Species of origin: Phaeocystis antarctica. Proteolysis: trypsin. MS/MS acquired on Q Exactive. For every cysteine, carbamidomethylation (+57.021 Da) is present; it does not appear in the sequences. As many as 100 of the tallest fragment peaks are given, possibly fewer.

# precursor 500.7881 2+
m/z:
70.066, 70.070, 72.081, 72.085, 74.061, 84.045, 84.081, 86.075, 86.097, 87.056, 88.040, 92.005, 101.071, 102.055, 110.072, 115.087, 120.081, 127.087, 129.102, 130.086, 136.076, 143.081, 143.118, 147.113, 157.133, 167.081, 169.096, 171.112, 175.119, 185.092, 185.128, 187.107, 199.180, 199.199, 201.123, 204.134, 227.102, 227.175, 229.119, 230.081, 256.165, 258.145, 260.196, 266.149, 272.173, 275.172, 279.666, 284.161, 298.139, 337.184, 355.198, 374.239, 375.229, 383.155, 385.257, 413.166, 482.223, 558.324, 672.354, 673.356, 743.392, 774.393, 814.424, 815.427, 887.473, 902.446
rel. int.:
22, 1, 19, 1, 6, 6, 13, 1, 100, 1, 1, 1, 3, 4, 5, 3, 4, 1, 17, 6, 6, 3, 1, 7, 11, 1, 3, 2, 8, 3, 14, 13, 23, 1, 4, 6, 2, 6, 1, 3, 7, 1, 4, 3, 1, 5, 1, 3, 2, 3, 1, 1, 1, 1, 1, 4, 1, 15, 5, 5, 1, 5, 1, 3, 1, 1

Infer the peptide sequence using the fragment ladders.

The precursor appears at m/z 500.7881 with charge 2+; its neutral mass is 999.562 Da.

y ions: C-terminus first, starting mass water plus a proton (19.018):
y1 147.113: +128.095 = K
y2 204.134: +57.021 = G
y3 275.172: +71.038 = A
y4 374.239: +99.067 = V
y6 558.324: +184.085 = tentatively P + S, order unknown
y7 673.356: +115.032 = D
y8 774.393: +101.037 = T
y9 887.473: +113.080 = L/I
Remaining mass between the last y ion and MH+: 113.10 = L/I

Putting the steps together: LLTD[gap 184.085]VAGK. This is not a full sequence. I and L are not distinguished.

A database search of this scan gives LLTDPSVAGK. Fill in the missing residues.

- PS: calculated 184.085, observed 184.085
Whole peptide: calculated 999.560 Da, measured 999.562.

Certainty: 0.99
Peak assignments: 147.113 = y1; 204.134 = y2; 275.172 = y3; 374.239 = y4; 558.324 = y6; 279.666 = y6(2+); 673.356 = y7; 337.184 = y7(2+); 774.393 = y8; 887.473 = y9; 227.175 = b2; 129.102 = y1-H2O; 130.086 = y1-NH3; 187.107 = y2-NH3; 258.145 = y3-NH3; 199.180 = a2; 143.118 = internal VA-CO; 167.081 = internal PS-H2O; 171.112 = internal VA; 185.092 = internal PS; 266.149 = internal PSV-H2O; 284.161 = internal PSV; 355.198 = internal PSVA; 70.066 = Imm-P; 72.081 = Imm-V; 74.061 = Imm-T; 84.081 = Imm-K-NH3; 86.097 = Imm-L/I; 88.040 = Imm-D